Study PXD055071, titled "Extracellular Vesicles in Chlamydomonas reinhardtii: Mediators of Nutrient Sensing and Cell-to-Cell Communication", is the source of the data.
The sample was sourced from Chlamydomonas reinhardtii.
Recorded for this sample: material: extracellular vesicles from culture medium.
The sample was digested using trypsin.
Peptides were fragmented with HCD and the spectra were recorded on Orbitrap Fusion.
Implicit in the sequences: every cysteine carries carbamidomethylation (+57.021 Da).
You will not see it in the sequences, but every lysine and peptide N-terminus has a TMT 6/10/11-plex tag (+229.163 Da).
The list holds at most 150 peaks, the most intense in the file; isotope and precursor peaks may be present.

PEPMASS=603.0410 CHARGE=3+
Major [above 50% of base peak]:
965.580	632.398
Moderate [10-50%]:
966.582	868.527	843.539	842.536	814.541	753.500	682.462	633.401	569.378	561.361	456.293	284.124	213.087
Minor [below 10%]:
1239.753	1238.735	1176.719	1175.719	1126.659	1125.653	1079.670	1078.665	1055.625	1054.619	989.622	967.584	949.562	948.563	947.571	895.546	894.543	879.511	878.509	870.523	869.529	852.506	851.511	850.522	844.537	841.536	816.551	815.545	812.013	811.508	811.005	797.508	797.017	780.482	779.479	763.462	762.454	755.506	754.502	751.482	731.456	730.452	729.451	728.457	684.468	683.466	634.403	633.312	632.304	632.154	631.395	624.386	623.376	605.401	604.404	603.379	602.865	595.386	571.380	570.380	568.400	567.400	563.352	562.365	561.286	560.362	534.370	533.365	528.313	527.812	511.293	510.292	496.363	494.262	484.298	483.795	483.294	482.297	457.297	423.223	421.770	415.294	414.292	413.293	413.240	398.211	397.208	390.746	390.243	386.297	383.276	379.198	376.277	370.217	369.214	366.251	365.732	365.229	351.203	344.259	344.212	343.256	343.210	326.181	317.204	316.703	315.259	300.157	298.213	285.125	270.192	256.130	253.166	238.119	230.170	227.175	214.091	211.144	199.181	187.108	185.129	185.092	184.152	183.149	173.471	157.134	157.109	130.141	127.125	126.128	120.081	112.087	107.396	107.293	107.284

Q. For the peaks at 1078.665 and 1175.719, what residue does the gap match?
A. A difference of 97.054 is observed; it matches proline (P), residue mass 97.053.

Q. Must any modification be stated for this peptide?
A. Negative.

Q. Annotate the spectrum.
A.
- y2 +PA, 187.11
- y3 +R, 343.21
- y4 +I, 456.29
- y5 +L, 569.38
- y6 +L, 682.46
- y7 +A, 753.50
- y8 +D, 868.53
- y9 +P, 965.58
- y9++, 483.29
- y10 +L, 1078.67
- y11 +P, 1175.72
- b1 +L, 343.26
- b2 +A, 414.29
- b3 +F, 561.36
- b4 +A, 632.40
- b5 +P, 729.45
- b6 +L, 842.54
- b8 +PD, 1054.62
- b9 +A, 1125.65
- b10 +L, 1238.74
- b13++ +LIR, 811.01
- y3-NH3, 326.18
- y8-H2O, 850.52
- y9-H2O, 947.57
- a1, 315.26
- a2, 386.30
- a3, 533.37
- a4, 604.40
- a6, 814.54
- internal AL-CO, 157.13
- internal PL-CO, 183.15
- internal PD-CO, 185.09
- internal AL, 185.13
- internal LL-CO, 199.18
- internal PL, 211.14
- internal PD, 213.09
- internal LL, 227.18
- internal IR, 270.19
- internal PDA, 284.12
- internal ALL, 298.21
- internal DAL, 300.16
- internal LIR, 383.28
- internal LPDA, 397.21
- internal DALL, 413.24
- internal PLPD, 423.22
- internal PLPDA, 494.26
- internal LLIR, 496.36
- internal PDALL, 510.29
- internal PDALLI, 623.38
- imm(R-NH3), 112.09
- imm(F), 120.08
- whole tag, 230.17
- tag reporter, 126.13
- tag reporter, 127.13
- tag reporter, 130.14
- internal PL-CO isotope, 184.15
- internal PD isotope, 214.09
- internal PDA isotope, 285.13
- y3 isotope, 344.21
- b1 isotope, 344.26
- internal LPDA isotope, 398.21
- b2 isotope, 415.29
- y4 isotope, 457.30
- y9++ isotope, 483.80
- y9++ 2nd isotope, 484.30
- internal PDALL isotope, 511.29
- a3 isotope, 534.37
- b3 isotope, 562.37
- y5 isotope, 570.38
- y5 2nd isotope, 571.38
- internal PDALLI isotope, 624.39
- b4 isotope, 633.40
- b4 2nd isotope, 634.40
- y6 isotope, 683.47
- y6 2nd isotope, 684.47
- b5 isotope, 730.45
- b5 2nd isotope, 731.46
- y7 isotope, 754.50
- y7 2nd isotope, 755.51
- b13++ isotope, 811.51
- b13++ 2nd isotope, 812.01
- a6 isotope, 815.55
- a6 2nd isotope, 816.55
- b6 isotope, 843.54
- b6 2nd isotope, 844.54
- y8 isotope, 869.53
- y9 isotope, 966.58
- y9 2nd isotope, 967.58
- b8 isotope, 1055.63
- y10 isotope, 1079.67
- b9 isotope, 1126.66
- y11 isotope, 1176.72

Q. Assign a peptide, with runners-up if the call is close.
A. LAFAPLPDALLIRPA [0.99]

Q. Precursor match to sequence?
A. We calculate m/z 603.0396, so the error is +2.3 ppm.

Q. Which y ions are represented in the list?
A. y2, y3, y4, y5, y6, y7, y8, y9, y10 and y11.

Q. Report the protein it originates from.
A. Uncharacterized protein (CHLRE_09g392867v5, A0A2K3DCH9), residues 2349 to 2363 (other genes whose proteins hold it: 1).

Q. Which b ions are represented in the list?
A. b1, b2, b3, b4, b5, b6, b8, b9, b10 and b13.